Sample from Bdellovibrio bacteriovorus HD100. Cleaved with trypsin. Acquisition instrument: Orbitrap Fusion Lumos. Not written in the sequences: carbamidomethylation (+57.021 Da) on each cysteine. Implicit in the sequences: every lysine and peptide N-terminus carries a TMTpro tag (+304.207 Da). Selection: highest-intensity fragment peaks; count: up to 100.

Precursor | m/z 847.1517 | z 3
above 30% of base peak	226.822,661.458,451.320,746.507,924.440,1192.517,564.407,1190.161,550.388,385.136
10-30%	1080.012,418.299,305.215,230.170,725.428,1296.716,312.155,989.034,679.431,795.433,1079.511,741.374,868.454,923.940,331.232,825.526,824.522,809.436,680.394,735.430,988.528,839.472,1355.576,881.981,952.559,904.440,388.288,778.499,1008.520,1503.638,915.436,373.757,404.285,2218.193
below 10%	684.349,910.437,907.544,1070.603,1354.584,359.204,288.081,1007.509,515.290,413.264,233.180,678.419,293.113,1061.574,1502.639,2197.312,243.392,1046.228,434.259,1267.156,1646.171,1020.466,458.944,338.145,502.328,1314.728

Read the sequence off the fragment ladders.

In neutral form, the 3+ precursor at m/z 847.1517 has a mass of 2538.433 Da.

y-ion ladder, read starting at the C-terminus, from H2O plus a proton (19.018):
y1 451.320: +432.302 = K(+304.21)
y2 564.407: +113.087 = L/I
y3 679.431: +115.024 = D
y4 778.499: +99.068 = V
y5 907.544: +129.045 = E
y6 1070.603: +163.059 = Y
Going from the last y ion to the whole peptide (MH+): 1468.84 = a stretch of undetermined residues

b ladder (N-terminus first), start = proton (1.007):
b1 418.299: +417.292 = L/I with the terminal +304.21
b3 680.394: +262.095 = a gap consistent with D + F, or M + M
b4 809.436: +129.042 = E

Between the cleavages of b 809.436 and y 1070.603, by the precursor mass: 660.41 = a stretch of undetermined residues

Combined: L[gap 262.095]E[gap 660.41]YEVDLK. These steps give only the mass of each gap. L = Leu or Ile.

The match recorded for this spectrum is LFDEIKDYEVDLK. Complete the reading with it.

FD accounts for the 262.095 gap (calc. 262.095).
IK(tmtpro)D accounts for the 660.41 gap (calc. 660.413).
The whole peptide comes to 2538.440 Da, against 2538.433 measured.

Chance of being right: 0.99
Peak labels:
mz,ion
305.215,cleaved tag
418.299,b(1)
451.320,y(1)
564.407,y(2)
679.431,y(3)
680.394,b(3)
735.430,b(7)++
778.499,y(4)
809.436,b(4)
907.544,y(5)
988.528,b(11)++
989.034,b(11)++ M+1
1061.574,y(12)++
1070.603,y(6)